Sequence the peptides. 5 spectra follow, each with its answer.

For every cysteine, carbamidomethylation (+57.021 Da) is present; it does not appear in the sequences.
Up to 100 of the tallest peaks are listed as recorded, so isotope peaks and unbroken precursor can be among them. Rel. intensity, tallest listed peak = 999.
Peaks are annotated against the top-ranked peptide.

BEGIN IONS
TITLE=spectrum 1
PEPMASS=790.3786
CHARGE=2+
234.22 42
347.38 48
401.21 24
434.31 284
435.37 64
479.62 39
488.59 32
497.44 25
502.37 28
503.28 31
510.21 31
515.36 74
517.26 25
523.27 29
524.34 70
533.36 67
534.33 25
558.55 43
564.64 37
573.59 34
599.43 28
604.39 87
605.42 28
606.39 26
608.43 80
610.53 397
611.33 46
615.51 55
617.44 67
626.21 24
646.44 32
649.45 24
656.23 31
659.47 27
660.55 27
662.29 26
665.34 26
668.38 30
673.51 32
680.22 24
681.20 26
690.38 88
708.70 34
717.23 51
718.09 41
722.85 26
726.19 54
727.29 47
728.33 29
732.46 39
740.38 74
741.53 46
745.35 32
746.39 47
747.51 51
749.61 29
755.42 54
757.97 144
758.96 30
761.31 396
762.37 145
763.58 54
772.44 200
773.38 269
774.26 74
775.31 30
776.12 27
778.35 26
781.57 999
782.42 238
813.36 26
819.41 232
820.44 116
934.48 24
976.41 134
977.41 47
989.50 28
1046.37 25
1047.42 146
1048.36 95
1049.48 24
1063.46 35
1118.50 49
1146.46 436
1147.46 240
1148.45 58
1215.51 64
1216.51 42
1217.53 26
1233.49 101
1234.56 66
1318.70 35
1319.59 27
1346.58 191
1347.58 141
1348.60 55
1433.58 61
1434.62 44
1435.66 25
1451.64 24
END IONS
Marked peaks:
  234.22 y2
  434.31 y4
  435.37 y4 M+1
  517.26 b5
  533.36 y5
  534.33 y5 M+1
  604.39 y6
  605.42 y6 M+1
  610.53 y11^2
  732.46 y7
  761.31 b7
  762.37 b7 M+1
  781.57 precursor-H2O^2
  819.41 y8
  820.44 y8 M+1
  934.48 y9
  976.41 b9
  977.41 b9 M+1
  1047.42 b10
  1048.36 b10 M+1
  1063.46 y10
  1118.50 a11
  1146.46 b11
  1147.46 b11 M+1
  1215.51 b12-H2O
  1233.49 b12
  1234.56 b12 M+1
  1346.58 b13
  1347.58 b13 M+1
  1433.58 b14
  1434.62 b14 M+1
Proposed peptides:
  ASSDREDSQAVSLSK	almost certain, 99%
PTMs: none
Calculated mass: 1578.7485 Da
Stretches of unproven order: A1-D4

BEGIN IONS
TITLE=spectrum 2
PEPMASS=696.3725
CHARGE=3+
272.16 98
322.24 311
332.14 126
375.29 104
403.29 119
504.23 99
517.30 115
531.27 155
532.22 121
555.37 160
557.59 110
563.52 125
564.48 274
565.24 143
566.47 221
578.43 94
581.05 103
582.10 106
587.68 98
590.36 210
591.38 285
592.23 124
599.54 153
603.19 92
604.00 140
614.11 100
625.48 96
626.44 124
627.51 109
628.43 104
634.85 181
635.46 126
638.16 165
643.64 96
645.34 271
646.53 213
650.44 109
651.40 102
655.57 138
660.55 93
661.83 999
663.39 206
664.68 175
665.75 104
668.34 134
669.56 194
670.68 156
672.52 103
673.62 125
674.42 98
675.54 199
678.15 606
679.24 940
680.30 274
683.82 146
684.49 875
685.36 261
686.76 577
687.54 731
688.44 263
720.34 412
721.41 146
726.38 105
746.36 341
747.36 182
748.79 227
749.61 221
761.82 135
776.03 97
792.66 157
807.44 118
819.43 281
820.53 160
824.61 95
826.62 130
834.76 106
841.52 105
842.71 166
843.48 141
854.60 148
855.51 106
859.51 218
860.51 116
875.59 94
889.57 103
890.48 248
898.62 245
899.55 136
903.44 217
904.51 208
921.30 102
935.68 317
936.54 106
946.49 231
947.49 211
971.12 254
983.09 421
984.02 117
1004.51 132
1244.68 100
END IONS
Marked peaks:
  403.29 y4
  504.23 y5
  582.10 y12^2
  591.38 y6
  592.23 y6 M+1
  599.54 b11^2
  634.85 b12^2
  684.49 b13^2
  720.34 y7
  721.41 y7 M+1
  726.38 b6
  792.66 b15^2
  819.43 y8
  820.53 y8 M+1
  854.60 b7
  890.48 y9
  935.68 b18^2
  971.12 b19^2 or y19-H2O^2
Proposed peptides:
  KELLELQANSAAVESTGQAK	almost certain, 99%
PTMs: none
Calculated mass: 2086.0906 Da
Stretches of unproven order: K1-L6, N9-A11, G17-Q18, A19-K20

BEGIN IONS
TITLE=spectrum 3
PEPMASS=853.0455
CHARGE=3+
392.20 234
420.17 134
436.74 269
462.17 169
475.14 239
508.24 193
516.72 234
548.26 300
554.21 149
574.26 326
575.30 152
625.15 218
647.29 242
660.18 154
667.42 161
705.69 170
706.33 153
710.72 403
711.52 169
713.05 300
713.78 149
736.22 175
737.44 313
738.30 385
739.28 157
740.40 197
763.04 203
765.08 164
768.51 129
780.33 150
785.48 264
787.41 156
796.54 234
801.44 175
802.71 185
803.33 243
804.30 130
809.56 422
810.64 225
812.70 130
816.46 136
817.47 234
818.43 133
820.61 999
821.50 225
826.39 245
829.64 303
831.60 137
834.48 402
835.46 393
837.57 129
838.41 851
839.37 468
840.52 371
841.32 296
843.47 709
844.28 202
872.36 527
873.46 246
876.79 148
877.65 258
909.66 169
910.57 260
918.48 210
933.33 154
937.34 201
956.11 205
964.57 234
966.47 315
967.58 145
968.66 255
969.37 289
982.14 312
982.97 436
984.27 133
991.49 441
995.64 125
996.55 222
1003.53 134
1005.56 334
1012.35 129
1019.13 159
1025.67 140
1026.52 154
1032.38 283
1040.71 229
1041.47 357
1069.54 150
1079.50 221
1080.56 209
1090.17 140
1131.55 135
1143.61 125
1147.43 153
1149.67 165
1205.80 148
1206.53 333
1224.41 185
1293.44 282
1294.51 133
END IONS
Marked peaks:
  420.17 y3
  548.26 y4
  574.26 y9^2
  647.29 y5
  667.42 y10^2
  738.30 y17^3
  796.54 y12^2
  803.33 b7
  804.30 b7 M+1
  834.48 b13-H2O^2
  843.47 b13^2
  872.36 y7
  873.46 y7 M+1
  956.11 b15^2
  966.47 b8
  967.58 b8 M+1
  1005.56 b16^2
  1032.38 y8
  1069.54 b17^2
  1147.43 y9
  1149.67 b18^2
  1224.41 b10
Proposed peptides:
  ESESEKIYEEWDCPQVQCIK	almost certain, 99%
PTMs: only the fixed ones
Calculated mass: 2556.1149 Da
Stretches of unproven order: E1-E3, S4-I7, P14-Q15, I19-K20

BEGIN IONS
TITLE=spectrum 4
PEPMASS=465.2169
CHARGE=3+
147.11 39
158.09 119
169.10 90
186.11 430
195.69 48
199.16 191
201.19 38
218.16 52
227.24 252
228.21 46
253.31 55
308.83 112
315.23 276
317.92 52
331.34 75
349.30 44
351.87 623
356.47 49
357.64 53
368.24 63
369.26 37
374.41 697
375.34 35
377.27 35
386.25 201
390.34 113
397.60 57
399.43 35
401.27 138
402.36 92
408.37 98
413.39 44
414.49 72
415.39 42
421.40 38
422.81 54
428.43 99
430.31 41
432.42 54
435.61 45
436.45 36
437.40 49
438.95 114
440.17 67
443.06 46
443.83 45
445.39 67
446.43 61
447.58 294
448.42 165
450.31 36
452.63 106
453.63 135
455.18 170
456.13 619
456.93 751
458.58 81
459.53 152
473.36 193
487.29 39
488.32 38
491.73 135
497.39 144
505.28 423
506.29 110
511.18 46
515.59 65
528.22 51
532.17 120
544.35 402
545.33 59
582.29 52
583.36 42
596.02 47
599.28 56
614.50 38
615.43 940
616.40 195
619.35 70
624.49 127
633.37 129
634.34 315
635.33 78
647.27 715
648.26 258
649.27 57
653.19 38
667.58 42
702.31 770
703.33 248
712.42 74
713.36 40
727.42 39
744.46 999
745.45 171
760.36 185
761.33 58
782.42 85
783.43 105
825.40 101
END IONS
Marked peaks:
  147.11 y1
  315.23 b5-H2O^2
  374.41 y6^2
  390.34 y3
  401.27 b3
  459.53 precursor-H2O^3
  497.39 y8^2
  505.28 y4
  506.29 y4 M+1
  532.17 b4
  615.43 b10-H2O^2
  624.49 b10^2
  634.34 y5
  635.33 y5 M+1
  647.27 b5
  648.26 b5 M+1
  760.36 b6
  761.33 b6 M+1
Proposed peptides:
  REDMDLEDSRK	almost certain, 99%
PTMs: none
Calculated mass: 1392.6303 Da
Stretches of unproven order: R1-D3, S9-R10

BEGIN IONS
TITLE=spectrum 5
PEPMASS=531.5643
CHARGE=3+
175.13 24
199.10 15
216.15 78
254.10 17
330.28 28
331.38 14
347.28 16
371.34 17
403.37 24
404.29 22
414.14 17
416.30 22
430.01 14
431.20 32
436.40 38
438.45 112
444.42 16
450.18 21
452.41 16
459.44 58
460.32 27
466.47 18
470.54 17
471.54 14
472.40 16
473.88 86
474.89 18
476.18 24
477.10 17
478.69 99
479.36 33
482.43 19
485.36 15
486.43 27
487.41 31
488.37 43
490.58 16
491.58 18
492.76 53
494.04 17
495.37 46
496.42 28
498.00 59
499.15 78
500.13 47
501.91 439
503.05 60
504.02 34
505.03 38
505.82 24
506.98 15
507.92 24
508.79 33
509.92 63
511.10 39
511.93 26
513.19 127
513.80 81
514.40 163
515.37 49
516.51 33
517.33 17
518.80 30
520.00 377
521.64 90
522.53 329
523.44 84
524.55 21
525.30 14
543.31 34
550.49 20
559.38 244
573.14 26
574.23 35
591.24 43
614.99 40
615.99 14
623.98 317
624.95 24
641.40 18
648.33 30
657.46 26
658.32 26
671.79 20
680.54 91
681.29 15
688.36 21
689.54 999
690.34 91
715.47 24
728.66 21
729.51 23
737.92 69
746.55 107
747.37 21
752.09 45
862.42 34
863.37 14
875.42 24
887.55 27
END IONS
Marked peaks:
  476.18 b4
  501.91 y8^2
  559.38 y9^2
  591.24 b5
  623.98 y10^2
  680.54 b11^2 or y11-H2O^2
  689.54 y11^2
  746.55 y12^2
Proposed peptides:
  TNMEDMRENTHSK	almost certain, 99%
PTMs: none
Calculated mass: 1591.6719 Da
Stretches of unproven order: M6-K13

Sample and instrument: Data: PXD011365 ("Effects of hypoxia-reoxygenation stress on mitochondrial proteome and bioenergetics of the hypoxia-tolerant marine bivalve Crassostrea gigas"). Sample species: Magallana gigas. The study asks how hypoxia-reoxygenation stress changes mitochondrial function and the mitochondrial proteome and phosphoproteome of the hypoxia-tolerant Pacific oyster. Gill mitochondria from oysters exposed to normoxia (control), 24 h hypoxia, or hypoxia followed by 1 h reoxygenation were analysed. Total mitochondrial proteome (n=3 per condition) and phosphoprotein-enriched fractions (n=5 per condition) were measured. Protein digestion was performed with trypsin. The fragment scans are low resolution (about ±0.5 m/z).